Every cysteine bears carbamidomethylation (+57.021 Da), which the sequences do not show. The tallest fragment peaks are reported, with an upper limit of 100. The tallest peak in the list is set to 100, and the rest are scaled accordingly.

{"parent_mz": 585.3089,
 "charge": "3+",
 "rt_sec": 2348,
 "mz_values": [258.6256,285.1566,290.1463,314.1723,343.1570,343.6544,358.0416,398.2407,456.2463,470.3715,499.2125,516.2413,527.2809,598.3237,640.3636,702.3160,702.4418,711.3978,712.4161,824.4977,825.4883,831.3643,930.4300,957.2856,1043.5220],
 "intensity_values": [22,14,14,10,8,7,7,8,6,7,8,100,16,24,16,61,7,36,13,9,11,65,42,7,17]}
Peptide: AAAALEALLVEWPEDR - 99%
Modified residues: none; Molecular formula: C79H124N20O25; Calculated monoisotopic mass: 1752.9046 Da; Error: +0.1 ppm; Explained intensity: 85%; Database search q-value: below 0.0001; Protein match: Tetratricopeptide repeat protein (MXAN_1423, Q1DCE3); Position in protein: 127-142; Order not fixed by the main ion series: P13-E14, D15-R16
Peak identities: 258.6256: y4++ | 285.1566: b4 | 290.1463: y2 | 314.1723: int(ALE) | 343.1570: y5-NH3++ | 398.2407: b5 | 499.2125: y4-NH3 | 516.2413: y4 | 527.2809: b6 | 598.3237: b7 | 702.3160: y5 | 711.3978: b8 | 824.4977: b9 | 831.3643: y6 | 930.4300: y7 | 1043.5220: y8

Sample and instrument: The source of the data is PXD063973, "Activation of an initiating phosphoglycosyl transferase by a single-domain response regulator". The analysed material came from Myxococcus xanthus DK 1622. The sample: strain: DK1622 background; material: cells. Proteins were proteolysed with trypsin. The instrument in this experiment was Orbitrap Exploris 480; ions were fragmented by HCD.